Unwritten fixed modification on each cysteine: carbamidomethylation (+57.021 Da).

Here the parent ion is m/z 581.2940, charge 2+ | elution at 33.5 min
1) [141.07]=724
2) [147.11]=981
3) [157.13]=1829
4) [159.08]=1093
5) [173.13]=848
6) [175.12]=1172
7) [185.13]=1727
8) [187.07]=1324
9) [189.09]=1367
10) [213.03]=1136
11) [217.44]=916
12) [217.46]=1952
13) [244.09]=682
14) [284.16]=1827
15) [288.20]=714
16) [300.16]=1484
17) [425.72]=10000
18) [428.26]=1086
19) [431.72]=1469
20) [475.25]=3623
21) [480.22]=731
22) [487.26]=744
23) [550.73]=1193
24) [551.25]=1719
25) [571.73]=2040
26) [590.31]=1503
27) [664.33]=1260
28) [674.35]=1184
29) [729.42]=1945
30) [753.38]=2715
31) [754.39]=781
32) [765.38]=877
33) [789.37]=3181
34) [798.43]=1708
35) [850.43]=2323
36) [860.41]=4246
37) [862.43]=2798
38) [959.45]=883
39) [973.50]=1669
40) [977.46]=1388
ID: IADPTLAEM[Oxidation]GK
Match confidence: near certain, 99%
Molecular formula: C49H84N12O18S; Calculated mass: 1160.5747 Da; Error: -1.1 ppm; Intensity explained: 26%; Backbone bonds with an ion: 6 of 10; Taxon: Bos taurus; Residues whose order the peaks leave open: I1-A2, A7-G10
Matched peaks: 147.11 [y1], 157.13 [a2], 185.13 [b2], 300.16 [b3], 431.72 [y8 2+], 551.25 [y5], 664.33 [y6], 765.38 [y7], 798.43 [y8-CH4SO], 862.43 [y8], 959.45 [y9-H2O], 977.46 [y9]

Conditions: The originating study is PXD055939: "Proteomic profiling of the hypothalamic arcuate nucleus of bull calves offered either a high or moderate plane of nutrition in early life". Biological source: Bos taurus. Cleavage enzyme: trypsin. Fragmentation by HCD; spectra measured on Q Exactive HF.